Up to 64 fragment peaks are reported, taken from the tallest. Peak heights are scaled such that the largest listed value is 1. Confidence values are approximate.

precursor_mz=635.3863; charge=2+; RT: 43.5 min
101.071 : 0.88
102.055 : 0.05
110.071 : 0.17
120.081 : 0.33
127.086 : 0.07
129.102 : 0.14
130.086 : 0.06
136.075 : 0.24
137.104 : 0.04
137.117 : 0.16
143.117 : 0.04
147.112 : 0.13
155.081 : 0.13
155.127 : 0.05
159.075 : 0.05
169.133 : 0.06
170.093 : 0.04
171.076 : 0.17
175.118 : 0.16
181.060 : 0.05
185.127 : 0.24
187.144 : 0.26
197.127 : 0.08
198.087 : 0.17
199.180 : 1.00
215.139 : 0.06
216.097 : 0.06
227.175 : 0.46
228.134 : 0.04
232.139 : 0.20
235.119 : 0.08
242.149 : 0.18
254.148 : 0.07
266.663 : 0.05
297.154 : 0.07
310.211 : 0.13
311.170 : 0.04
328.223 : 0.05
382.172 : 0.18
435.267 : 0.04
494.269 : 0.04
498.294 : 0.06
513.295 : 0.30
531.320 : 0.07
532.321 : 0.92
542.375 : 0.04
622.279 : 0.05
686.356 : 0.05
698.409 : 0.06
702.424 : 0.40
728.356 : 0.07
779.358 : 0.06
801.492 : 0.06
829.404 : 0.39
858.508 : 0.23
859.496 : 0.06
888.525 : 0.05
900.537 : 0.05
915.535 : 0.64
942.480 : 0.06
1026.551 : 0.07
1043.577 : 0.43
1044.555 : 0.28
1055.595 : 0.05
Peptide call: ILQGGVGIPHIR(+10)
Estimated confidence: firm
Other possibilities: -
PTMs: a heavy SILAC label on R12
Monoisotopic mass: 1268.7593 Da
Precursor mass error: -1.0 ppm
Intensity explained: 46%
Cleavages seen: 8 of 11
Taxon: Homo sapiens
Precursor neutral mass: 1268.758 Da
Order not shown by the fragments: G7-I8, H10-I11
Peak identities:
101.071  Imm-Q
110.071  Imm-H
185.127  y1
199.180  a2
227.175  b2
435.267  y3
532.321  y4
702.424  y6
801.492  y7
858.508  y8
915.535  y9

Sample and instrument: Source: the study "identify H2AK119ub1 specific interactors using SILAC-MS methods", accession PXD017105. The origin of the sample is Homo sapiens. Conditions of this sample: strain: HEK293T; material: nuclear extract pull-down; extract: mononucleosome pull-down, in-gel digest; bait: H2AK119ub1 mononucleosome and unmodified H2A mononucleosome mixed. The protease used was trypsin. Instrument: Q Exactive, HCD.